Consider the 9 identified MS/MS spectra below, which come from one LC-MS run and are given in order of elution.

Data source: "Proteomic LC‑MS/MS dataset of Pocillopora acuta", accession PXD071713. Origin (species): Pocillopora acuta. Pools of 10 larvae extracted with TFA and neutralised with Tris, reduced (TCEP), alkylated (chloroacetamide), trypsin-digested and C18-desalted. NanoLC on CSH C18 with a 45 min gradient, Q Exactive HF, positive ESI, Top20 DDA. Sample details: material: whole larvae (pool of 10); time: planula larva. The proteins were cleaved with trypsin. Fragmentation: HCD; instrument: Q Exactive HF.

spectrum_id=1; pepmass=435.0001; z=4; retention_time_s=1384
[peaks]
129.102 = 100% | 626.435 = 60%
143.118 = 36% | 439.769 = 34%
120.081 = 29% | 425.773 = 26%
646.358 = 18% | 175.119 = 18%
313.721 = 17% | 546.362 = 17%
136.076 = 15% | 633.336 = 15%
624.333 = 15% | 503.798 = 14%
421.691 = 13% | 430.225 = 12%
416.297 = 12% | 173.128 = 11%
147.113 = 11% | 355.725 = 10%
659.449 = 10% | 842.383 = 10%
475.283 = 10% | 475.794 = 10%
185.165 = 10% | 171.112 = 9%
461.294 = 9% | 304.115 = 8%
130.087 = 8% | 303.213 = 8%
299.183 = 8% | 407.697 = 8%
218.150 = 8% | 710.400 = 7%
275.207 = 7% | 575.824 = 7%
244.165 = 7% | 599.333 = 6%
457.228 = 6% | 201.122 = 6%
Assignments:
m/z 120.08: imm(F)
m/z 143.12: a2
m/z 171.11: b2
m/z 175.12: y1
m/z 303.21: y2
m/z 313.72: y5^2+
m/z 416.30: y3
m/z 626.44: y5
m/z 646.36: y11^2+
m/z 710.40: y12^2+
Possible peptides: {"AVFKADQDHVPILKR": 0.99}
Bonds covered: 7 of 14

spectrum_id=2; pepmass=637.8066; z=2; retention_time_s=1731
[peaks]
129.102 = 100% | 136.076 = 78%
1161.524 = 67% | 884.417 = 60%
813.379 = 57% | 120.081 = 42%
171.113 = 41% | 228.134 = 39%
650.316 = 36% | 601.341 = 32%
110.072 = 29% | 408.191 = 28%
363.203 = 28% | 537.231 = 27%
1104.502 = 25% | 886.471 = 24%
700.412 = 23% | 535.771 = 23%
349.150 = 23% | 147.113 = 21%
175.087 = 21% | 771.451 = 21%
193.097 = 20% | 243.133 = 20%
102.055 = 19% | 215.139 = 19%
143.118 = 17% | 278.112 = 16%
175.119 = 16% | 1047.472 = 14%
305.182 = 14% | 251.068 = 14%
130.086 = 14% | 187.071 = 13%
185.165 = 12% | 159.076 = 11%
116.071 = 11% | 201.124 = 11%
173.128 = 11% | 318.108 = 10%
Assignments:
m/z 102.06: imm(E)
m/z 129.10: y1-H2O
m/z 130.09: y1-NH3
m/z 136.08: imm(Y)
m/z 143.12: a2
m/z 147.11: y1
m/z 159.08: internal-SA
m/z 171.11: b2
m/z 201.12: y2-NH3
m/z 215.14: internal-LE-CO
m/z 228.13: b3
m/z 243.13: internal-LE
m/z 278.11: internal-GGY
m/z 305.18: y3
m/z 349.15: internal-GGYA
m/z 408.19: y4
m/z 537.23: y5
m/z 650.32: y6
m/z 813.38: y7
m/z 884.42: y8
m/z 1047.47: y9
m/z 1104.50: y10
m/z 1161.52: y11
Possible peptides: {"IGGYAYLECSAK": 0.90}

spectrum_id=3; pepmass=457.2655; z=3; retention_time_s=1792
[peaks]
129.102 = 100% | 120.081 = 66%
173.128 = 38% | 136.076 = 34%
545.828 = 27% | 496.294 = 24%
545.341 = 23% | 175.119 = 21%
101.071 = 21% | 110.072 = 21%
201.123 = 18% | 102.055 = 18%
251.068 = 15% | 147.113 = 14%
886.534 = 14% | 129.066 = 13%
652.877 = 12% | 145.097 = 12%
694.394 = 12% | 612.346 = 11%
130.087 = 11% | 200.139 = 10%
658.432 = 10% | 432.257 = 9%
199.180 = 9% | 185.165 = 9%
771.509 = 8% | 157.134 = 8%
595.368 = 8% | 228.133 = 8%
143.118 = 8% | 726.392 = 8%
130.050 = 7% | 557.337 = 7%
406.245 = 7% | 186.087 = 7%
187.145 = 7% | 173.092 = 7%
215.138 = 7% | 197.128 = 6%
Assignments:
m/z 101.07: a2
m/z 102.06: imm(E)
m/z 129.07: b2
m/z 129.10: y1-H2O
m/z 130.09: y1-NH3
m/z 147.11: y1
m/z 432.26: y3
m/z 545.34: y4
m/z 557.34: y9^2+
m/z 612.35: b11^2+
m/z 658.43: y5
m/z 771.51: y6
m/z 886.53: y7
Possible peptides: {"AGQNLDLLLERK": 0.99}
Bonds covered: 8 of 11

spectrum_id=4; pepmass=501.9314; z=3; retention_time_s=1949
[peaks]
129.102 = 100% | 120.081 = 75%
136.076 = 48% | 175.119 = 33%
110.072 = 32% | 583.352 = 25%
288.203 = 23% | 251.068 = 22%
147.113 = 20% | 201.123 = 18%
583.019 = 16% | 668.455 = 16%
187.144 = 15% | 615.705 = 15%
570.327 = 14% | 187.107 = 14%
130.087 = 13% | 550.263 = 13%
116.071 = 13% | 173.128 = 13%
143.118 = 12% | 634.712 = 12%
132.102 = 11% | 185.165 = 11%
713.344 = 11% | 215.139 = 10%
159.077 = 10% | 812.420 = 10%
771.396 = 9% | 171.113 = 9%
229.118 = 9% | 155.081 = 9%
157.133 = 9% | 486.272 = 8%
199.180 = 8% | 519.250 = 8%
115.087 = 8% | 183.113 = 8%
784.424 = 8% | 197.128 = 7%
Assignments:
m/z 175.12: y1
m/z 183.11: b2-NH3
m/z 288.20: y2
m/z 550.26: y4
m/z 570.33: b6
m/z 771.40: y7-CH4SO
m/z 784.42: b8
Possible peptides: {"AKADAIVDAVM[+15.9949]DIR": 0.90}
Bonds covered: 5 of 13

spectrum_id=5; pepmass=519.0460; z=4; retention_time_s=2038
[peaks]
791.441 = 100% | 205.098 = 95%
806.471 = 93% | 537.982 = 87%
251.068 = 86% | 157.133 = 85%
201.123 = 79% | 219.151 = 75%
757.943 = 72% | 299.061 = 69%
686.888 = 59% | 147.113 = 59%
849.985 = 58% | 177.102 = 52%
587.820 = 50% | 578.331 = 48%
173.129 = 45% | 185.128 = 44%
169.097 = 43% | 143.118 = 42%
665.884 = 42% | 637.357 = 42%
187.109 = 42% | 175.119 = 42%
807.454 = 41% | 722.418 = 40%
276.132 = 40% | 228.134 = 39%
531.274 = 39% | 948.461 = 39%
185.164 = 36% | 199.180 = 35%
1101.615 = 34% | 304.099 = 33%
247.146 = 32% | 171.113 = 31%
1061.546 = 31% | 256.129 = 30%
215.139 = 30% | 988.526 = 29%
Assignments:
m/z 147.11: y1
m/z 177.10: a2
m/z 205.10: b2
m/z 228.13: internal-GAV
m/z 256.13: internal-SPA
m/z 276.13: b3
m/z 537.98: y14^3+
m/z 665.88: y11^2+
m/z 722.42: y12^2+
m/z 757.94: y13^2+
m/z 806.47: y14^2+
m/z 849.99: y15^2+
m/z 988.53: y8
m/z 1101.62: y9
Possible peptides: {"FGAVSPAITKLEENDKLLK": 0.99}
Bonds covered: 10 of 18

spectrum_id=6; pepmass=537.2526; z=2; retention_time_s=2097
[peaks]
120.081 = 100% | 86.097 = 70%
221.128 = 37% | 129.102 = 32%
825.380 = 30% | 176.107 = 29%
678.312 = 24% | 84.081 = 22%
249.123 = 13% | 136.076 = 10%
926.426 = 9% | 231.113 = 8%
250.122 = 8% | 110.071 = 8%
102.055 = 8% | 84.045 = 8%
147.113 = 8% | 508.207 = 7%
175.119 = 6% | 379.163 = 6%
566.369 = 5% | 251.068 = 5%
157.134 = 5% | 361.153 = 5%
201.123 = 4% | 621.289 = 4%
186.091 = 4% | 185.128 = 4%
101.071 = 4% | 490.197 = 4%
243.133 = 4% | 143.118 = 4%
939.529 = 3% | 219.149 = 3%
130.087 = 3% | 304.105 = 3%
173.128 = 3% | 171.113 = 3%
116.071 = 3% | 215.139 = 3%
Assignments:
m/z 84.05: imm(E-H2O)
m/z 84.08: imm(K-NH3)
m/z 86.10: imm(L/I)
m/z 102.06: imm(E)
m/z 120.08: imm(F)
m/z 129.10: y1-H2O
m/z 130.09: y1-NH3
m/z 143.12: internal-GL-CO
m/z 147.11: y1
m/z 171.11: internal-GL
m/z 215.14: internal-LE-CO
m/z 221.13: a2
m/z 231.11: b2-H2O
m/z 243.13: internal-LE
m/z 249.12: b2
m/z 250.12: y2
m/z 361.15: y3-H2O
m/z 379.16: y3
m/z 490.20: y4-H2O
m/z 508.21: y4
m/z 621.29: y5
m/z 678.31: y6
m/z 825.38: y7
m/z 926.43: y8
Possible peptides: {"FTFGLEECK": 0.90}

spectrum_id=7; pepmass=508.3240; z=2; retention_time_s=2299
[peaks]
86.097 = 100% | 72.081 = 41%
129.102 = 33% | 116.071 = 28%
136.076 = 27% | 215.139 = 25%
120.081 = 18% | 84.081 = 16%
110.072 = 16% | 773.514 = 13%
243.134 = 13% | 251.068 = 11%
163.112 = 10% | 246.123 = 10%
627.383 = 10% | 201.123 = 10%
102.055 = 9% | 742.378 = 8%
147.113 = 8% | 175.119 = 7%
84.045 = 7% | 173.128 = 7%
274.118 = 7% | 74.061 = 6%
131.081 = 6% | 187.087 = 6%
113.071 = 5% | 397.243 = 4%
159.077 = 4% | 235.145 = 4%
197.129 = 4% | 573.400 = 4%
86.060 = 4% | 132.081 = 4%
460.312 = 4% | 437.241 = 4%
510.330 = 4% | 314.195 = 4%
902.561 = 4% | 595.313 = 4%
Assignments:
m/z 72.08: imm(V)
m/z 74.06: imm(T)
m/z 84.05: imm(E-H2O)
m/z 84.08: imm(K-NH3)
m/z 86.10: imm(L/I)
m/z 102.06: imm(E)
m/z 129.10: y1-H2O
m/z 147.11: y1
m/z 173.13: internal-SI-CO
m/z 201.12: internal-SI
m/z 215.14: a2
m/z 243.13: b2
m/z 460.31: y4
m/z 573.40: y5
m/z 773.51: y7
m/z 902.56: y8
Possible peptides: {"LESIITLVK": 0.99}
Bonds covered: 5 of 8

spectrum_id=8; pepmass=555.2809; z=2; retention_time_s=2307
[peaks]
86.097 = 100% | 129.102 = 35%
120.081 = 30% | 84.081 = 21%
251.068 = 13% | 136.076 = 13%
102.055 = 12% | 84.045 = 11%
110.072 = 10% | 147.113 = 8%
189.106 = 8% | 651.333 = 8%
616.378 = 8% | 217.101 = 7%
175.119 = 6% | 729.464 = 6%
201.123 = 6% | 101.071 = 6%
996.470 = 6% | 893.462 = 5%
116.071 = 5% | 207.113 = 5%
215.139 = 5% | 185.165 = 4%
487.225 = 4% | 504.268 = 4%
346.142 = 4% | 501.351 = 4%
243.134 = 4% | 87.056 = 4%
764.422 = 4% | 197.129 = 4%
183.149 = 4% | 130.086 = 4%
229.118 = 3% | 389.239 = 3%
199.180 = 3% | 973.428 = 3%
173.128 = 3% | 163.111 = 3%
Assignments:
m/z 84.05: imm(E-H2O)
m/z 84.08: imm(K-NH3)
m/z 86.10: imm(L/I)
m/z 102.06: imm(E)
m/z 120.08: imm(F)
m/z 129.10: y1-H2O
m/z 130.09: y1-NH3
m/z 147.11: y1
m/z 189.11: a2
m/z 201.12: internal-DL-CO
m/z 215.14: internal-EI-CO
m/z 217.10: b2
m/z 229.12: internal-DL
m/z 243.13: internal-EI
m/z 346.14: b3
m/z 389.24: y3
m/z 504.27: y4
m/z 651.33: y5
m/z 764.42: y6
m/z 893.46: y7
m/z 996.47: y8
Possible peptides: {"LCEIFDLEK": 0.90}

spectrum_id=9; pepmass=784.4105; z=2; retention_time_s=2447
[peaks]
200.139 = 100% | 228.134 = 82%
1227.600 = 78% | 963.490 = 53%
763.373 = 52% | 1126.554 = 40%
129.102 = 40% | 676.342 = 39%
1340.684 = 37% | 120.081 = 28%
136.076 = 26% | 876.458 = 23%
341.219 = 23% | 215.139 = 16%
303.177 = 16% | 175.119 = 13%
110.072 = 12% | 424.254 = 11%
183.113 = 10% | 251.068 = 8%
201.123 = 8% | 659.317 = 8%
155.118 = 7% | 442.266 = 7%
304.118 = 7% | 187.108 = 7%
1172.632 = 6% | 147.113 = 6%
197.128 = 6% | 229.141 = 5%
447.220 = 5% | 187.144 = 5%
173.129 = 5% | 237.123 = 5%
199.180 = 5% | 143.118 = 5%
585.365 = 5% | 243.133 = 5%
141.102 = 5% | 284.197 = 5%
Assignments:
m/z 120.08: imm(F)
m/z 136.08: imm(Y)
m/z 173.13: internal-SL-CO
m/z 175.12: y1
m/z 183.11: internal-SL-H2O
m/z 187.14: internal-IT-CO
m/z 197.13: internal-IT-H2O
m/z 200.14: a2
m/z 201.12: internal-SL
m/z 215.14: internal-IT
m/z 228.13: b2
m/z 303.18: y2
m/z 341.22: b3
m/z 424.25: b4-H2O
m/z 442.27: b4
m/z 659.32: y5-NH3
m/z 676.34: y5
m/z 763.37: y6
m/z 876.46: y7
m/z 963.49: y8
m/z 1126.55: y9
m/z 1227.60: y10
m/z 1340.68: y11
Possible peptides: {"NIITYSLSPFEQR": 0.99}
Bonds covered: 9 of 12